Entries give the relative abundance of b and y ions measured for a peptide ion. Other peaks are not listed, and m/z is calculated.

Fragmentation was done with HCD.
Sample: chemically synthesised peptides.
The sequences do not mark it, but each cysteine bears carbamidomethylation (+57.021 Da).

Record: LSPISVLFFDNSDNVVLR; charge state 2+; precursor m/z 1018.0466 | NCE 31
moz:175.12 | intensity:120 | annotation:y1+
moz:201.12 | intensity:40 | annotation:b2+
moz:288.20 | intensity:110 | annotation:y2+
moz:298.18 | intensity:320 | annotation:b3+
moz:387.27 | intensity:120 | annotation:y3+
moz:411.26 | intensity:80 | annotation:b4+
moz:486.34 | intensity:40 | annotation:y4+
moz:498.29 | intensity:40 | annotation:b5+
moz:597.36 | intensity:180 | annotation:b6+
moz:600.38 | intensity:250 | annotation:y5+
moz:710.44 | intensity:60 | annotation:b7+
moz:715.41 | intensity:60 | annotation:y6+
moz:802.44 | intensity:100 | annotation:y7+
moz:857.51 | intensity:10 | annotation:b8+
moz:916.48 | intensity:360 | annotation:y8+
moz:917.99 | intensity:120 | annotation:y16++
moz:1031.51 | intensity:450 | annotation:y9+
moz:1178.58 | intensity:740 | annotation:y10+
moz:1233.65 | intensity:20 | annotation:b11+
moz:1325.65 | intensity:1000 | annotation:y11+
moz:1438.73 | intensity:720 | annotation:y12+
moz:1537.80 | intensity:130 | annotation:y13+
moz:1624.83 | intensity:230 | annotation:y14+
moz:1737.92 | intensity:20 | annotation:y15+

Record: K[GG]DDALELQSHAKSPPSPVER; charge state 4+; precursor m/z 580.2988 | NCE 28
moz:175.12 | intensity:120 | annotation:y1+
moz:250.65 | intensity:370 | annotation:y4++
moz:342.69 | intensity:90 | annotation:y6++
moz:358.17 | intensity:230 | annotation:b2+
moz:391.21 | intensity:870 | annotation:y7++
moz:403.23 | intensity:80 | annotation:y3+
moz:431.23 | intensity:40 | annotation:y12+++
moz:434.73 | intensity:60 | annotation:y8++
moz:473.20 | intensity:90 | annotation:b3+
moz:498.78 | intensity:60 | annotation:y9++
moz:500.28 | intensity:1000 | annotation:y4+
moz:511.61 | intensity:200 | annotation:y14+++
moz:513.26 | intensity:50 | annotation:b13+++
moz:544.24 | intensity:220 | annotation:b4+
moz:545.61 | intensity:290 | annotation:b14+++
moz:554.63 | intensity:40 | annotation:y15+++
moz:587.31 | intensity:460 | annotation:y5+
moz:592.32 | intensity:210 | annotation:y16+++
moz:602.83 | intensity:210 | annotation:y11++
moz:606.97 | intensity:370 | annotation:b16+++
moz:616.00 | intensity:130 | annotation:y17+++
moz:639.32 | intensity:90 | annotation:b17+++
moz:646.34 | intensity:480 | annotation:y12++
moz:654.34 | intensity:330 | annotation:y18+++
moz:657.32 | intensity:250 | annotation:b5+
moz:661.82 | intensity:70 | annotation:b11++
moz:684.37 | intensity:860 | annotation:y6+
moz:692.68 | intensity:200 | annotation:y19+++
moz:710.37 | intensity:330 | annotation:y13++
moz:725.87 | intensity:140 | annotation:b12++
moz:766.91 | intensity:380 | annotation:y14++
moz:769.38 | intensity:390 | annotation:b13++
moz:781.42 | intensity:200 | annotation:y7+
moz:786.36 | intensity:550 | annotation:b6+
moz:817.91 | intensity:110 | annotation:b14++
moz:831.43 | intensity:380 | annotation:y15++
moz:868.45 | intensity:140 | annotation:y8+
moz:887.98 | intensity:100 | annotation:y16++
moz:899.45 | intensity:150 | annotation:b7+
moz:909.95 | intensity:80 | annotation:b16++

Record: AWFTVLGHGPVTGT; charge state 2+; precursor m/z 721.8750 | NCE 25
moz:120.07 | intensity:80 | annotation:y1+
moz:177.09 | intensity:140 | annotation:y2+
moz:258.12 | intensity:1000 | annotation:b2+
moz:278.13 | intensity:370 | annotation:y3+
moz:377.20 | intensity:10 | annotation:y4+
moz:405.19 | intensity:210 | annotation:b3+
moz:469.26 | intensity:10 | annotation:y10++
moz:474.26 | intensity:60 | annotation:y5+
moz:485.25 | intensity:20 | annotation:b9++
moz:506.24 | intensity:170 | annotation:b4+
moz:519.78 | intensity:10 | annotation:y11++
moz:531.28 | intensity:110 | annotation:y6+
moz:533.78 | intensity:50 | annotation:b10++
moz:583.31 | intensity:80 | annotation:b11++
moz:593.32 | intensity:80 | annotation:y12++
moz:605.31 | intensity:140 | annotation:b5+
moz:633.84 | intensity:180 | annotation:b12++
moz:662.35 | intensity:130 | annotation:b13++
moz:668.34 | intensity:90 | annotation:y7+
moz:686.36 | intensity:20 | annotation:y13++
moz:718.39 | intensity:110 | annotation:b6+
moz:725.36 | intensity:540 | annotation:y8+
moz:775.41 | intensity:20 | annotation:b7+
moz:838.44 | intensity:600 | annotation:y9+
moz:912.47 | intensity:70 | annotation:b8+
moz:937.51 | intensity:210 | annotation:y10+
moz:969.49 | intensity:80 | annotation:b9+
moz:1038.56 | intensity:370 | annotation:y11+
moz:1066.55 | intensity:20 | annotation:b10+
moz:1165.62 | intensity:670 | annotation:b11+
moz:1185.63 | intensity:450 | annotation:y12+
moz:1266.66 | intensity:110 | annotation:b12+
moz:1323.68 | intensity:30 | annotation:b13+